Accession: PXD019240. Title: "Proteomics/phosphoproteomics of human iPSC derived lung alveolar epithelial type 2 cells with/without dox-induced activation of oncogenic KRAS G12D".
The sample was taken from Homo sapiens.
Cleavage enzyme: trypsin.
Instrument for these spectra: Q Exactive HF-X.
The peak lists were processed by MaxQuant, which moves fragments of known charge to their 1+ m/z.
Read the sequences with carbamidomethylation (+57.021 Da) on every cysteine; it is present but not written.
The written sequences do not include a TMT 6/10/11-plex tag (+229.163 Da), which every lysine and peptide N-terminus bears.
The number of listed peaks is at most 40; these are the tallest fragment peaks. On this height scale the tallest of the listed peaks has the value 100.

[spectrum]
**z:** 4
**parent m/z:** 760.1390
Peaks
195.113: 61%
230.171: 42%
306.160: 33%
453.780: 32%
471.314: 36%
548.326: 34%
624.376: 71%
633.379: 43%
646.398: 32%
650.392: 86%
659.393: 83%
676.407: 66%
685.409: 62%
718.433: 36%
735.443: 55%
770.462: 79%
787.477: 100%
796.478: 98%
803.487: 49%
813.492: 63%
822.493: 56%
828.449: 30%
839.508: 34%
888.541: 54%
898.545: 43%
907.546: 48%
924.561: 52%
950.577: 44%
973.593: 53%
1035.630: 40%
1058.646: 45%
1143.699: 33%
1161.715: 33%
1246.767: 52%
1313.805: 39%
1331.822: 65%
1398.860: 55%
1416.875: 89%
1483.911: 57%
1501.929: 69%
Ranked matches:
* QLPMEAETLAPVQAAVNPPTMTPDMR - toss-up
Observed mass: 3036.527 Da
Matched peaks: {"whole tag": 230.171, "y2": 306.160, "b2": 471.314, "b5": 828.449}